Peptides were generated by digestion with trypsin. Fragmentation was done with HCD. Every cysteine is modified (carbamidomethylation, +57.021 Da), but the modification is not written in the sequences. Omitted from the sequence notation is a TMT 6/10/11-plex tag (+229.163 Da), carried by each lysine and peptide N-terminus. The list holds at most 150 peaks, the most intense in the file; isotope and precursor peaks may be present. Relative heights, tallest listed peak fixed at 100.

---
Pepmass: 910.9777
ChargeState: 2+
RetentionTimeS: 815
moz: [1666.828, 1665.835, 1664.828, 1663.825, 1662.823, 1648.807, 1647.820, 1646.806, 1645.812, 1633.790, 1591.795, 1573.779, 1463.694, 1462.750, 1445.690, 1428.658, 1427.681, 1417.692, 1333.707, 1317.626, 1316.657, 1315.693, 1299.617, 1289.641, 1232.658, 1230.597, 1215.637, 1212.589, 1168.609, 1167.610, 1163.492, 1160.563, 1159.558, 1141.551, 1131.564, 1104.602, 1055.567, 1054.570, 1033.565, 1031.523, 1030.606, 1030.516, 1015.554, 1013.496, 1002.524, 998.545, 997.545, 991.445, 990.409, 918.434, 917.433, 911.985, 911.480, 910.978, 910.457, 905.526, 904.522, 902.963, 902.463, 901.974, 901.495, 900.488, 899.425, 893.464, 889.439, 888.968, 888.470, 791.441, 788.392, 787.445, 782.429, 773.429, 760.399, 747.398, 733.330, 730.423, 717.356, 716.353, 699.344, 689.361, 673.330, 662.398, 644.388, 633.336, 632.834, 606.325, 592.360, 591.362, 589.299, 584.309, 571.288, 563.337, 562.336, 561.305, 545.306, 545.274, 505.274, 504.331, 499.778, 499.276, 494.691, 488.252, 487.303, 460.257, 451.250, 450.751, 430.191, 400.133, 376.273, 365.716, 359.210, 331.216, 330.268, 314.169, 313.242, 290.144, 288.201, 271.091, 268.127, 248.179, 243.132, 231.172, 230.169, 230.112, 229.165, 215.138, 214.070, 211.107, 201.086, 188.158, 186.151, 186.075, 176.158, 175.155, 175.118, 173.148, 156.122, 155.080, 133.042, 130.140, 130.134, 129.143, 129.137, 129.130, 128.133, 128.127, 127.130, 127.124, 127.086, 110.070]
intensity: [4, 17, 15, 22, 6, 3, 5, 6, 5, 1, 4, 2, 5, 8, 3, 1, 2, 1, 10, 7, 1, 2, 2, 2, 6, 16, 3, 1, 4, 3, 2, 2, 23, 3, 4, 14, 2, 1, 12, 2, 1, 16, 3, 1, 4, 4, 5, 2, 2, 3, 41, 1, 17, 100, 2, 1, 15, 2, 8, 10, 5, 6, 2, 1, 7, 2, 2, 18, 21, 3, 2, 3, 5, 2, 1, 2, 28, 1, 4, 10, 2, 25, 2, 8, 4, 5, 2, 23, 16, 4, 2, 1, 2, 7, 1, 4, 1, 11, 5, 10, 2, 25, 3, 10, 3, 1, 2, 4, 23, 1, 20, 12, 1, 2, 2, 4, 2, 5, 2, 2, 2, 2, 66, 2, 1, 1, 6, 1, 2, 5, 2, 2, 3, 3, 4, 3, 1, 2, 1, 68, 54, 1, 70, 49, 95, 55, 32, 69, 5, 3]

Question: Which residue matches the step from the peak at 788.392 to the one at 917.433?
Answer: Observed 129.041, residue mass 129.043, matched to glutamate (E).

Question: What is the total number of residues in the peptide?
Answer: Length: 12 residues.

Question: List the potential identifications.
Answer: EETQAELEASQK
Probability correct: 99%
Other candidates: -

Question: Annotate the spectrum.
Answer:
mz,ion
127.124,reporter
127.130,reporter
128.127,reporter
128.133,reporter
129.130,reporter
129.137,reporter
129.143,reporter
130.134,reporter
130.140,reporter
201.086,int(AE)
215.138,int(EL-CO)
230.112,int(TQ)
230.169,whole tag
231.172,whole tag 13C
243.132,int(EL)
314.169,int(AEL)
331.216,a1
359.210,b1
376.273,y1
430.191,int(ETQA)
460.257,a2
487.303,y2-NH3
488.252,b2
504.331,y2
561.305,a3
571.288,b3-H2O
589.299,b3
591.362,y3
592.360,y3 13C
644.388,y4-H2O
662.398,y4
689.361,a4
699.344,b4-H2O
717.356,b4
760.399,a5
773.429,y5-H2O
788.392,b5
791.441,y5
889.439,a6
899.425,b6-H2O
901.974,prec-H2O++
902.463,prec-NH3++
902.963,prec-NH3++ 13C
904.522,y6
905.526,y6 13C
910.978,prec++
911.480,prec++ 13C
911.985,prec++ 13C2
917.433,b6
918.434,b6 13C
1002.524,a7
1013.496,b7-NH3
1015.554,y7-H2O
1030.516,b7
1031.523,b7 13C
1033.565,y7
1104.602,y8
1131.564,a8
1141.551,b8-H2O
1159.558,b8
1160.563,b8 13C
1212.589,b9-H2O
1215.637,y9-NH3
1230.597,b9
1232.658,y9
1289.641,a10
1299.617,b10-H2O
1315.693,y10-H2O
1317.626,b10
1333.707,y10
1417.692,a11
1427.681,b11-H2O
1428.658,b11-NH3
1445.690,b11
1462.750,y11

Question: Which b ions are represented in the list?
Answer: b1, b2, b3, b4, b5, b6, b7, b8, b9, b10 and b11.

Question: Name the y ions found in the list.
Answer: y1, y2, y3, y4, y5, y6, y7, y8, y9, y10 and y11.